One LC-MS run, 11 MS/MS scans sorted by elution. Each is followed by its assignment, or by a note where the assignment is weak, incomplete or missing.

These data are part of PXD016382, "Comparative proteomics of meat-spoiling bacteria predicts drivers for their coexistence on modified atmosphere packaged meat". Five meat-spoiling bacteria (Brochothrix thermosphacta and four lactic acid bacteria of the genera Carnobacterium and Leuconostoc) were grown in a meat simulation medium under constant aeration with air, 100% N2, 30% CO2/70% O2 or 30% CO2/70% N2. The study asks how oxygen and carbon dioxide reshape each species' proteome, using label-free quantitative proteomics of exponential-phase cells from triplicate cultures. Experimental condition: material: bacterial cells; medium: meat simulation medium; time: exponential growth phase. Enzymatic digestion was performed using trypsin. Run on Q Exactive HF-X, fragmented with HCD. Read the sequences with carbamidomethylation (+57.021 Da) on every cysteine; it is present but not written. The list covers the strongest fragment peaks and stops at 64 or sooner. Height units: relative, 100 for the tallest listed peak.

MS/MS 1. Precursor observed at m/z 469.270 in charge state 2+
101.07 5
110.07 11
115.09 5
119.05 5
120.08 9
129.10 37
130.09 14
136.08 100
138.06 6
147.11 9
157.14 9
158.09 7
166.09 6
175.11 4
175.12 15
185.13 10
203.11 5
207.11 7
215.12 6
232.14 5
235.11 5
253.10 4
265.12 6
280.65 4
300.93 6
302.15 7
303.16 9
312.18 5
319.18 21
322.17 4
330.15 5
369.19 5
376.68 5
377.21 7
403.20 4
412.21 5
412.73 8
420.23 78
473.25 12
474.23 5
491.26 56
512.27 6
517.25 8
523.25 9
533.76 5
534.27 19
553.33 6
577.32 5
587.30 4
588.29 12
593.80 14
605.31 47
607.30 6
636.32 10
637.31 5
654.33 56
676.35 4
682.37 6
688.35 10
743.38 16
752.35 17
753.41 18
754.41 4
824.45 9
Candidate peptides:
#1 LAAEQIHR, 0.90
Modified residues: none | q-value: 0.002
Fragment annotation: immonium Q (101.07) | immonium H (110.07) | a_2 (157.14) | y_1-NH3 (158.09) | y_1 (175.12) | b_2 (185.13) | y_2 (312.18) | y_6++ (377.21) | y_7++ (412.73) | y_4 (553.33) | y_5 (682.37) | y_6 (753.41) | y_7 (824.45)
Apparently also in the isolation window: KFSGNAM[Oxidation]YATSGR [z=3] - y_2 (232.14) | y_3 (319.18) | y_4 (420.23) | y_5 (491.26) | b_5 (534.27) | b_6 (605.31) | y_6 (654.33) | b_7 (752.35)

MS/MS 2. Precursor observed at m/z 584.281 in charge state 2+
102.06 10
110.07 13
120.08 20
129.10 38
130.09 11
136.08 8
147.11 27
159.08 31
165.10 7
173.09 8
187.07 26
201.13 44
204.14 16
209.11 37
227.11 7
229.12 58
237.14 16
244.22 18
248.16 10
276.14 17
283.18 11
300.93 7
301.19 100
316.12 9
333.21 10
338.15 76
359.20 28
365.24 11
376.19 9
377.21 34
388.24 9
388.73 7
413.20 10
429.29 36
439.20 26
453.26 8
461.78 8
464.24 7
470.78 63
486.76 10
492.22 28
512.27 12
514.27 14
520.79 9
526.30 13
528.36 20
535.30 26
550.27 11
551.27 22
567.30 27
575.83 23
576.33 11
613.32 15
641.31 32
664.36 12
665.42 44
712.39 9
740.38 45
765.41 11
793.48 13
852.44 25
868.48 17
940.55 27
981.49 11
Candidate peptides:
#1 DAESTLSTSEK, 0.98
Modified residues: none | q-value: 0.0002
Fragment annotation: immonium E (102.06) | y_1-H2O (129.10) | y_1-NH3 (130.09) | y_1 (147.11) | a_2 (159.08) | b_2 (187.07) | b_3 (316.12) | y_4 (464.24) | y_5 (551.27) | y_6 (664.36) | y_7 (765.41) | y_8 (852.44) | y_9 (981.49)

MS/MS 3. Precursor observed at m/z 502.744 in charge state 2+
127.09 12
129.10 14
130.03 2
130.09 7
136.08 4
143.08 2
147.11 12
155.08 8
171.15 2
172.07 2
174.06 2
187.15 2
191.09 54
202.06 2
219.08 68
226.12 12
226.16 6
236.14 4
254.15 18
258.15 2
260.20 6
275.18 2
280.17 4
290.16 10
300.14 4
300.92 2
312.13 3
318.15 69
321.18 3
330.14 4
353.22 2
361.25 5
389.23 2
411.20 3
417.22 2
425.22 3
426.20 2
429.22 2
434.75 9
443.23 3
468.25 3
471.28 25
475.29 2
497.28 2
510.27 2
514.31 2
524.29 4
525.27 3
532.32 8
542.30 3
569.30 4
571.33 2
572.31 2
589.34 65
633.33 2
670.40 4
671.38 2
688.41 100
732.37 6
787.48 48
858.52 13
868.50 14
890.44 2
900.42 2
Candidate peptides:
#1 NGTYTFSSK, 0.90
Modified residues: none | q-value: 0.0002
Fragment annotation: y_1-H2O (129.10) | y_1-NH3 (130.09) | immonium Y (136.08) | y_1 (147.11) | b_2 (172.07) | y_3 (321.18) | y_4 (468.25) | y_5 (569.30) | y_6 (732.37) | y_8 (890.44)

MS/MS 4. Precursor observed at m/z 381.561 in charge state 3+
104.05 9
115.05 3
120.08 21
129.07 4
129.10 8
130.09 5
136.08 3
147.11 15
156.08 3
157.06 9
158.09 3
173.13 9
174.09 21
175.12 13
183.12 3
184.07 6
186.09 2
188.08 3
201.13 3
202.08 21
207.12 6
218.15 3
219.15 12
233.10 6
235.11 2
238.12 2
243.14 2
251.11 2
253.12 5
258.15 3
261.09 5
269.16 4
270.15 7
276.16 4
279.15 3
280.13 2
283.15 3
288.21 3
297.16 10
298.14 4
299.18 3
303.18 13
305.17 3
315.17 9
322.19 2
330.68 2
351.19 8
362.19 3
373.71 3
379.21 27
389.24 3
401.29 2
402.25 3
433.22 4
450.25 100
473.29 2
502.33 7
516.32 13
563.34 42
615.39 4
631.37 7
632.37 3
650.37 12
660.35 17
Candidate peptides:
#1 IKAELDAVGAR, 0.90
Modified residues: none | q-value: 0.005
Fragment annotation: y_1-NH3 (158.09) | y_1 (175.12) | y_3 (303.18) | y_7++ (351.19) | y_4 (402.25) | y_5 (473.29)

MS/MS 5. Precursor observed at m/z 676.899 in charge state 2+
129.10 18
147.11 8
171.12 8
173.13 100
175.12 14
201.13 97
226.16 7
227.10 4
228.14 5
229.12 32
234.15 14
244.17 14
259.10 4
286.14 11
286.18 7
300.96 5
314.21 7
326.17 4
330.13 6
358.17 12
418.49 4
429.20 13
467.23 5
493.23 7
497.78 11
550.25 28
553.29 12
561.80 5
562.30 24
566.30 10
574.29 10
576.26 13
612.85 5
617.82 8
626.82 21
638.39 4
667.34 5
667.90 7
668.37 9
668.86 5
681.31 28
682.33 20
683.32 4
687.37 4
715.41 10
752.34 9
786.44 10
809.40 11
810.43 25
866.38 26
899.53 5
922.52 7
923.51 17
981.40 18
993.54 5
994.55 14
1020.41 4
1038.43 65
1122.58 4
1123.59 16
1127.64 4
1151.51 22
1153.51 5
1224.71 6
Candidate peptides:
#1 KPEVLAPAGTLEK, 0.90
Modified residues: none | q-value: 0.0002
Fragment annotation: y_1-H2O (129.10) | y_1 (147.11) | b_2 (226.16) | y_12++ (612.85) | b_6 (638.39) | prec-H2O++ (667.90) | prec-NH3++ (668.37) | y_7 (715.41) | y_8 (786.44) | y_9 (899.53) | y_11 (1127.64) | y_12 (1224.71)
Apparently also in the isolation window: SIIGDGGAMGGSDSK [z=2] - b_2 (201.13) | y_2 (234.15) | b_3 (314.21) | y_5 (493.23) | y_6 (550.25) | y_8 (752.34) | y_10 (866.38) | y_11 (981.40) | y_12 (1038.43) | y_13 (1151.51)

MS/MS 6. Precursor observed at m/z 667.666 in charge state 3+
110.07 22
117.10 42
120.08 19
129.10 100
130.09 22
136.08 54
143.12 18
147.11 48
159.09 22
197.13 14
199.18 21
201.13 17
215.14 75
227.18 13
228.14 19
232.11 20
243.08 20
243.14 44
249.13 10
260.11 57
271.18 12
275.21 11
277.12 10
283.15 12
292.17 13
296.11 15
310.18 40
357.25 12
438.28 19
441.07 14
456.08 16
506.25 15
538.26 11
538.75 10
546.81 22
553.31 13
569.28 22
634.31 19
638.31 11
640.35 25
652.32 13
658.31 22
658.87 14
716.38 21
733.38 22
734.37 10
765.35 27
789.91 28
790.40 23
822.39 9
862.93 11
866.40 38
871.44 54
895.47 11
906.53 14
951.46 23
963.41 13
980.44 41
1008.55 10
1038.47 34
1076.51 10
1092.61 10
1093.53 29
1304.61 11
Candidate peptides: unassigned

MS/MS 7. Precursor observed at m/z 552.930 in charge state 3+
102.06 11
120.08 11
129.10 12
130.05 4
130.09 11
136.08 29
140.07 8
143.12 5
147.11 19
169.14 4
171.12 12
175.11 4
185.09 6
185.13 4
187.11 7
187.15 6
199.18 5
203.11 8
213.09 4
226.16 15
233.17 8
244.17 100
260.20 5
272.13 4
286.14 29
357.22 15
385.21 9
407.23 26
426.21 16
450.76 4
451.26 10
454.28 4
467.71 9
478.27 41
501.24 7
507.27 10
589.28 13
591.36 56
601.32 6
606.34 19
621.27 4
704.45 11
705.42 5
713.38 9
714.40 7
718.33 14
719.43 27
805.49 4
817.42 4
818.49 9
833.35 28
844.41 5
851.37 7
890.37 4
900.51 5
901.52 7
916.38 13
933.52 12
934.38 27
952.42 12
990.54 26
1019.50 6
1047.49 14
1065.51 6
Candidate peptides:
#1 MNNM[Oxidation]SYSVLM[Oxidation]HGLK, 0.70
#2 M[Oxidation]NNMSYSVLM[Oxidation]HGLK, 0.20
The fragments leave the site open.
Fragment annotation, assuming the first: y_1-H2O (129.10) | y_1-NH3 (130.09) | immonium Y (136.08) | y_1 (147.11) | y_2 (260.20) | y_7++ (407.23) | y_8++ (450.76) | y_4 (454.28) | y_5 (601.32) | y_6 (714.40) | y_8 (900.51)
Apparently also in the isolation window: ETGRYEDTLIAYPK [z=3] - y_2 (244.17) | y_4 (478.27) | y_5 (591.36) | y_6 (704.45) | y_7 (805.49) | b_7 (851.37) | b_8 (952.42)

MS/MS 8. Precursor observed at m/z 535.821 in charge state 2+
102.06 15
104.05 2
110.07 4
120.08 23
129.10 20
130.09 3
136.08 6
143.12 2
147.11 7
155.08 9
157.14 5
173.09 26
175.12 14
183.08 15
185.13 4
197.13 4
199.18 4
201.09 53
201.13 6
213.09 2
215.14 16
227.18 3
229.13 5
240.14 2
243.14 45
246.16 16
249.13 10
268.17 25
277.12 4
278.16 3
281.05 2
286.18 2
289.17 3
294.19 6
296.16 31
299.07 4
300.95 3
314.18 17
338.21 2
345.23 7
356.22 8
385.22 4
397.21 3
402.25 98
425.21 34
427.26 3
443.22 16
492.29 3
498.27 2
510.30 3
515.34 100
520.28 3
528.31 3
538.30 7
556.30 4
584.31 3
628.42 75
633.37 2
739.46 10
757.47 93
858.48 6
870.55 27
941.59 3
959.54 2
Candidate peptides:
#1 EAIEILGVAR, 0.99
Modified residues: none | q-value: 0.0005
Fragment annotation: a_1 (102.06) | AI-CO internal (157.14) | a_2 (173.09) | y_1 (175.12) | b_2-H2O (183.08) | AI internal (185.13) | IL-CO internal (199.18) | b_2 (201.09) | IE-CO internal (215.14) | IL internal (227.18) | y_2-NH3 (229.13) | IE internal (243.14) | y_2 (246.16) | a_3 (286.18) | b_3-H2O (296.16) | b_3 (314.18) | IEI-H2O internal (338.21) | y_3 (345.23) | IEI internal (356.22) | y_4-NH3 (385.22) | y_4 (402.25) | b_4-H2O (425.21) | AIEI internal (427.26) | b_4 (443.22) | y_5 (515.34) | a_5 (528.31) | b_5-H2O (538.30) | b_5 (556.30) | y_6 (628.42) | y_7-H2O (739.46) | y_7 (757.47) | y_8 (870.55) | y_9 (941.59)

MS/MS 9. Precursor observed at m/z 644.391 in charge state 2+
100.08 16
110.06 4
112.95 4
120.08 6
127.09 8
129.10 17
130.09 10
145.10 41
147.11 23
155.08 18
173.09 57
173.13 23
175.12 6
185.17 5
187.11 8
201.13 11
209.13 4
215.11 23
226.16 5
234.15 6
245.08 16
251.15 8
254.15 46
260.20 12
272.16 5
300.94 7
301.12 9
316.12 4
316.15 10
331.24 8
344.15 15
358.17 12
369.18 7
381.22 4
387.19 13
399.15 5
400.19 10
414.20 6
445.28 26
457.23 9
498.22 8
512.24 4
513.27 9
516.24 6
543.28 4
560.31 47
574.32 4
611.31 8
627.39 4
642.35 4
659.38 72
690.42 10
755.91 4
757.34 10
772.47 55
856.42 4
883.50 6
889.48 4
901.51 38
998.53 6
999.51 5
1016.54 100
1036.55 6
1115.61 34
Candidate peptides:
#1 KGAVEIPVLFSK, 0.90
Modified residues: none | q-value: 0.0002
Fragment annotation: immonium F (120.08) | y_1-H2O (129.10) | y_1-NH3 (130.09) | y_1 (147.11) | y_2 (234.15) | y_3 (381.22) | b_9-H2O++ (445.28) | y_6 (690.42)

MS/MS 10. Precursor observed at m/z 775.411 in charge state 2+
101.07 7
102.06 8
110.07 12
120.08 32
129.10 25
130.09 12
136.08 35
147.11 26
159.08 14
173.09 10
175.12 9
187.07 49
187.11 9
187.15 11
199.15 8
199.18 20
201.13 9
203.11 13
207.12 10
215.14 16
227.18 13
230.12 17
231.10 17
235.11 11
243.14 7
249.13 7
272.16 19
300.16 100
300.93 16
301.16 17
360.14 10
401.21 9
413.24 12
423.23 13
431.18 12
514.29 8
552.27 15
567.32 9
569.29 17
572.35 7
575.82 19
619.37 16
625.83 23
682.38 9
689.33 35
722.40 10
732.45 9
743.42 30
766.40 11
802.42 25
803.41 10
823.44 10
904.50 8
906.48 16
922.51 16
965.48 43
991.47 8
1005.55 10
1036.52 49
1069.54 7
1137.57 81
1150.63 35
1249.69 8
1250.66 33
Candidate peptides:
#1 GEILTAYLHEFEK, 0.99
Modified residues: none | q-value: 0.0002
Fragment annotation: immonium E (102.06) | immonium H (110.07) | immonium F (120.08) | y_1-H2O (129.10) | y_1-NH3 (130.09) | immonium Y (136.08) | y_1 (147.11) | a_2 (159.08) | TA internal (173.09) | b_2 (187.07) | LT-CO internal (187.15) | IL-CO internal (199.18) | AY-CO internal (207.12) | LT internal (215.14) | IL internal (227.18) | AY internal (235.11) | EI internal (243.14) | a_3 (272.16) | b_3 (300.16) | b_4 (413.24) | y_3 (423.23) | b_5 (514.29) | y_4 (552.27) | b_6-H2O (567.32) | y_9++ (569.29) | y_10++ (625.83) | y_11++ (682.38) | y_5 (689.33) | prec-H2O++ (766.40) | y_6 (802.42) | y_7 (965.48) | y_8 (1036.52) | y_9 (1137.57) | y_10 (1250.66)

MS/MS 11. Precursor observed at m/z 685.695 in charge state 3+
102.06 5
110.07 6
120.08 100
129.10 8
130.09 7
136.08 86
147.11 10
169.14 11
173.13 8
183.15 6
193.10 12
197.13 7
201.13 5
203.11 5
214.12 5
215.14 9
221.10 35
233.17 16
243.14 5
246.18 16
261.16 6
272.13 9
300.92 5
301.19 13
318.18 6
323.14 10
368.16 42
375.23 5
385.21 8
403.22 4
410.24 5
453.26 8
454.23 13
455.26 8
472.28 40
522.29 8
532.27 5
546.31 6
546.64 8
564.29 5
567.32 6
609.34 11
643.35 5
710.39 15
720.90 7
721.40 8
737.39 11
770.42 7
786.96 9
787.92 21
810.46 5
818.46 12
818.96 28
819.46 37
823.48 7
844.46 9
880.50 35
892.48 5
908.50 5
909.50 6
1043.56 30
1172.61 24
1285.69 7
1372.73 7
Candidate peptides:
#1 YGFLTTSIEYGLTHPEVK, 0.99
Modified residues: none | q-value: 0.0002
Fragment annotation: immonium E (102.06) | immonium H (110.07) | immonium F (120.08) | y_1-H2O (129.10) | y_1-NH3 (130.09) | immonium Y (136.08) | y_1 (147.11) | SI-CO internal (173.13) | a_2 (193.10) | LT-H2O internal (197.13) | SI internal (201.13) | TT internal (203.11) | LT internal (215.14) | b_2 (221.10) | FL-CO internal (233.17) | IE internal (243.14) | y_2 (246.18) | FL internal (261.16) | GFL internal (318.18) | b_3 (368.16) | y_3 (375.23) | LTTS internal (403.22) | y_4 (472.28) | y_9++ (522.29) | b_5-H2O (564.29) | y_5 (609.34) | y_11++ (643.35) | y_6 (710.39) | y_13++ (737.39) | y_14++ (787.92) | y_7 (823.48) | y_15++ (844.46) | y_8 (880.50) | y_9 (1043.56) | y_10 (1172.61) | y_11 (1285.69) | y_12 (1372.73)